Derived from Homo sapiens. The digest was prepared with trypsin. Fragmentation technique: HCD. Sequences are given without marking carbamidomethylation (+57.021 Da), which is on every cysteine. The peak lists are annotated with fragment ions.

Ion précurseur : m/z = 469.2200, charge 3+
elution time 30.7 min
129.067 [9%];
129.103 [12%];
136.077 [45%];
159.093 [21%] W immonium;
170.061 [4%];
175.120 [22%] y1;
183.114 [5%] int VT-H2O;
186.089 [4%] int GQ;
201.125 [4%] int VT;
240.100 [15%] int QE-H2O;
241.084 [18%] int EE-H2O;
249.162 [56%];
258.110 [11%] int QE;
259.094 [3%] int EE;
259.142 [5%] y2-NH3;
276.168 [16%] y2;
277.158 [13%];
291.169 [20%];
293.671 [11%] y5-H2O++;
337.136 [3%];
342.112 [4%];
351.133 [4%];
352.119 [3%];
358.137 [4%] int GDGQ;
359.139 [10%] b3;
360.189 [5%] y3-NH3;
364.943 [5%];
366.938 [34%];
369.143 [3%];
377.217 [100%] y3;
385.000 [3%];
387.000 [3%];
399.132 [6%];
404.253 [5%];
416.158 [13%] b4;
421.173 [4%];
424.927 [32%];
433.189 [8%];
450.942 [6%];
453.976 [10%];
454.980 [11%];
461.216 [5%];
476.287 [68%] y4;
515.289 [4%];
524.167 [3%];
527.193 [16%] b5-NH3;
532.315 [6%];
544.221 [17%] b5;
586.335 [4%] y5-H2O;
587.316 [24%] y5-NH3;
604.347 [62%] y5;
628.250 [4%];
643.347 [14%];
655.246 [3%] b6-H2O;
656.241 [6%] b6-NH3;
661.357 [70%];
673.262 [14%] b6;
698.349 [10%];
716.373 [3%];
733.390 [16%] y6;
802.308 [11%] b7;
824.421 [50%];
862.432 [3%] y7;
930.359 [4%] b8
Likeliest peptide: WGDGQEEQVTTR
Est. probability: 0.99
Modified residues: none; Matched intensity: 52%; Cleavages seen: 9 of 11; Protein's organism: Homo sapiens; Neutral mass: 1404.638 Da; Order not fixed by the main ion series: W1-D3